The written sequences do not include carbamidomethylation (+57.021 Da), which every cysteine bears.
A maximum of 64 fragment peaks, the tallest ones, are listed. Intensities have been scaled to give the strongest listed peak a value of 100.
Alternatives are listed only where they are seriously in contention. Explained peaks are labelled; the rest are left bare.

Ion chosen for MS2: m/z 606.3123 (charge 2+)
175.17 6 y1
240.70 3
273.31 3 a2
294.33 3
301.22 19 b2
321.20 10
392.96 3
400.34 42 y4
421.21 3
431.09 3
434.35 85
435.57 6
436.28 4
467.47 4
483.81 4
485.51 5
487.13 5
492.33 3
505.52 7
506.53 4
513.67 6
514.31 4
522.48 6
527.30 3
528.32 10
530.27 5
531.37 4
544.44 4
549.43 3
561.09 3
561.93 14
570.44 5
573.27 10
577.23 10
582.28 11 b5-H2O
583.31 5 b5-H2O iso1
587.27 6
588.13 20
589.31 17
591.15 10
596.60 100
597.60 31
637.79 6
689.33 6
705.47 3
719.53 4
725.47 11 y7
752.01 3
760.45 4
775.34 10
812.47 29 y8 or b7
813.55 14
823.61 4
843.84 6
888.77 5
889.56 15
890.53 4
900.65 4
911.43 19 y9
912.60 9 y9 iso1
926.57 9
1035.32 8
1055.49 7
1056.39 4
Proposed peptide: YHVSLPDGPAR (confidence 0.99)
PTMs: none
Chemical formula: C54H82N16O16
Calculated monoisotopic mass: 1210.6095 Da
Explained intensity: 22%
Backbone bonds with an ion: 4 of 10
Observed mass: 1210.610 Da
Order not shown by the fragments: Y1-H2, V3-S4, L5-D7, G8-A10

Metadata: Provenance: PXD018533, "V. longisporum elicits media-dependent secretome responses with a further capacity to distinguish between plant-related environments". The analysed material came from Verticillium longisporum. Sample conditions: strain: Vl43; material: culture supernatant (exoproteome); medium: simulated xylem medium; time: 4 days in test medium after 4 days pre-culture. Proteins were cut into peptides with trypsin. Measured on LTQ Orbitrap Velos (CID). Fragment masses are of low resolution, good to about 0.5 m/z.